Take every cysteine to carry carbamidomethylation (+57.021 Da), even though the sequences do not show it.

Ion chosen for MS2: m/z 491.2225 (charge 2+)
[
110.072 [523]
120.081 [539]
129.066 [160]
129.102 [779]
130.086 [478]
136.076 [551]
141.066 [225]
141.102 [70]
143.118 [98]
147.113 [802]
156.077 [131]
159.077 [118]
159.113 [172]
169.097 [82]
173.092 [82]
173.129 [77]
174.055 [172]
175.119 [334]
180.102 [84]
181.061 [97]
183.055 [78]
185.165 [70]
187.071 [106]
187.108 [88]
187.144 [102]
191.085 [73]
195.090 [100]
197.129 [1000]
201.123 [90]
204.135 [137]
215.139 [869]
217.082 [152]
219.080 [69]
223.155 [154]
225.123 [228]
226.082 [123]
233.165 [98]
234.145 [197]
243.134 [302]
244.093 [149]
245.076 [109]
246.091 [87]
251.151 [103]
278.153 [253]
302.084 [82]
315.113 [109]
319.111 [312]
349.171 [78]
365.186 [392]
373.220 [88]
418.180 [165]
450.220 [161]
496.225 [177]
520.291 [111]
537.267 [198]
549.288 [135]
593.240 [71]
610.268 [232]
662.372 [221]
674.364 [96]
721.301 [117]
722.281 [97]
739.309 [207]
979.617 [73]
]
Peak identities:
129.102 → y1-18
130.086 → y1-17
147.113 → y1
215.139 → a2
225.123 → b2-18
243.134 → b2
278.153 → y2
365.186 → y3
496.225 → y4
593.240 → y5-17
610.268 → y5
721.301 → y6-18
722.281 → y6-17
739.309 → y6
Candidate: ELENMSMK
Chance of being right: 99%
Molecular formula: C39H68N10O15S2
Calculated mass: 980.4307 Da
Intensity explained: 37%
Bonds covered: 6 of 7
Stretches of unproven order: E1-L2

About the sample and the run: The study's record names Spodoptera frugiperda and Trichoplusia ni. Sample details: strain: Sf21; material: cells; extract: tryptic peptides, high pH reversed-phase prefractionated; method: MaxQuant Andromeda peak list, HCD FTMS. The peptides result from digestion with trypsin. Fragment m/z values are singly charged equivalents where a charge could be assigned, and as recorded otherwise.